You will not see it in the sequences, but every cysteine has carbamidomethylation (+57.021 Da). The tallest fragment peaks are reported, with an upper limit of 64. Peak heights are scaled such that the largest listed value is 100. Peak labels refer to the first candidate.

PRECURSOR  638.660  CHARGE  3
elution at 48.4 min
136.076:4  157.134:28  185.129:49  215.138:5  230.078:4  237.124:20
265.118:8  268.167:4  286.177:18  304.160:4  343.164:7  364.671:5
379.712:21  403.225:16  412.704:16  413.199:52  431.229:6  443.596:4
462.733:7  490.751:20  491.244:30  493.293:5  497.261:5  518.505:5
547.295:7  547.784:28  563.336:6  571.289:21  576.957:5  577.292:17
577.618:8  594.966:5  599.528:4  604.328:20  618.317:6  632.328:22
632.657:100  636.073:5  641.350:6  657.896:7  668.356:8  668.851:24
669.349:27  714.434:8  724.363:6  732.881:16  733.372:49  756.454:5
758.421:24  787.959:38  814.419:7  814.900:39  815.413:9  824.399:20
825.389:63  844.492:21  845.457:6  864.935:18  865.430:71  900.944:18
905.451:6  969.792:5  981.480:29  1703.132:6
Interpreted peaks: y2 +Q(deam)R at 304.160 | y6^2 at 364.671 | y7 +P at 825.389 | y7^2 at 413.199 | y8^2 +V at 462.733 | y9 +G at 981.480 | y9^2 at 491.244 | y10^2 +L at 547.784 | y11^2 +I at 604.328 | y12^2 +E at 668.851 | y13^2 +E at 733.372 | y14^2 +Y at 814.900 | y15^2 +T at 865.430 | y16^2 +A at 900.944 | b2 +LA at 185.129 | b3 +T at 286.177 | y13-H2O^2 at 724.363 | b3-H2O at 268.167 | b4-H2O at 431.229 | a2 at 157.134 | precursor-H2O^3 at 632.657 | internal TY-CO at 237.124 | internal TY at 265.118 | immonium Y at 136.076 | y12^2 iso1 at 669.349
First choice: LATYEEILGVPHASEQ(deam)R (0.99)
Mods: deamidation on Q16
Calculated monoisotopic mass: 1912.9531 Da
Protein: NBAS subunit of NRZ tethering complex (NBAS, A2RRP1)
Location: 695-711

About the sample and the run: Sample species: Homo sapiens. Digested with trypsin. The method of fragmentation was HCD.